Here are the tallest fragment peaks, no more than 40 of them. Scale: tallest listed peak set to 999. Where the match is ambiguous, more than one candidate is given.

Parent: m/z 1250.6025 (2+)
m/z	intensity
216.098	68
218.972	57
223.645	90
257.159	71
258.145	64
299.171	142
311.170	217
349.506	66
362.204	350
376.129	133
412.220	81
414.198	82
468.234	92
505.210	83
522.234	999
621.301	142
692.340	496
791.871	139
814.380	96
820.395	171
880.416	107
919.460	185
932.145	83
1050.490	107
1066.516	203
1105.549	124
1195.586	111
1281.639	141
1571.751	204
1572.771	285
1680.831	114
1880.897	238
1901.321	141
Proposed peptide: C(pyrocam)KPVNTFVHESLADVQAVC(cam)SQK
Probability correct: 0.35
Precursor neutral mass: 2499.190 Da
Ions assigned:
y3: 362.204
y4: 522.234
y5: 621.301
y6: 692.340
y7: 820.395
y8: 919.460
y10: 1105.549
y14: 1571.751
b4: 468.234
b9: 1066.516
b15: 1680.831
y2-H2O: 257.159
y2-NH3: 258.145
y4-NH3: 505.210
internal NT: 216.098
internal VQA: 299.171
internal PVN: 311.170
internal C(cam)SQ: 376.129
internal PVNT: 412.220
internal ADVQ: 414.198

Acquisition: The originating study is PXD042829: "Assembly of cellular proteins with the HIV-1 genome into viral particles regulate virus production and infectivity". The sample was sourced from Homo sapiens. Conditions of this sample: strain: SupT1; material: virion RNA interactome capture eluate (oligo(dT) capture of purified viral particles). Proteins were subjected to digestion with trypsin. Note that the instrument was Q Exactive. The peak lists were processed by MaxQuant, which moves fragments of known charge to their 1+ m/z.